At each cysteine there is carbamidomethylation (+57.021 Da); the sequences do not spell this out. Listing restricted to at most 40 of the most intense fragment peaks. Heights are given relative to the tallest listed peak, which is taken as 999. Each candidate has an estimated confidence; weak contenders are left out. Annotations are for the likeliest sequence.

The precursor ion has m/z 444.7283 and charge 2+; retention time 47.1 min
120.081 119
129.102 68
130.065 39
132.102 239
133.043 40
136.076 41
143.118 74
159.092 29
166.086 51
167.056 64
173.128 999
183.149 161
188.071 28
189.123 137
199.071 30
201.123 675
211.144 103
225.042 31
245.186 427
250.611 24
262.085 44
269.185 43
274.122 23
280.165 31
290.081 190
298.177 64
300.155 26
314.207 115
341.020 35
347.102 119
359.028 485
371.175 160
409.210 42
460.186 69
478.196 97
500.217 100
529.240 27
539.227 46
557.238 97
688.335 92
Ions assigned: 132.102 -> y1+, 133.043 -> imm(C(cam)), 173.128 -> a2+, 183.149 -> LP-CO internal, 189.123 -> y2+, 201.123 -> b2+, 211.144 -> LP internal, 262.085 -> CE-CO internal, 274.122 -> IC internal, 280.165 -> b3-H2O+, 290.081 -> CE internal, 298.177 -> b3+, 300.155 -> y3-H2O+, 347.102 -> CEG internal, 371.175 -> PIC internal, 460.186 -> y4-H2O+, 478.196 -> y4+, 500.217 -> PICE internal, 557.238 -> PICEG internal, 688.335 -> y6+
Interpretation: SLPICEGL
Confidence in the match: 0.99
Next best: none
Error: -0.2 ppm; Matched intensity: 66%; Cleavages seen: 5 of 7; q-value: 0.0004; Source protein: Small ribosomal subunit protein mS39 (PTCD3, Q96EY7); Location: 638-645; Protein's organism: Homo sapiens; Observed mass: 887.442 Da; Residues whose order the peaks leave open: S1-L2, C5-E6

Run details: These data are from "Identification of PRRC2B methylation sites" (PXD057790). Sample species: Homo sapiens. The study asks whether arginines in the RG-rich regions of the human RNA-binding protein PRRC2B are methylated. HA-tagged PRRC2B was immunoprecipitated from transfected HEK 293T cells, digested with chymotrypsin and analysed by LC-MS/MS to map methylated arginines. Recorded for this sample: strain: HEK 293T; extract: chymotrypsin digest. Digestion protease: chymotrypsin. Acquired on Q Exactive with HCD.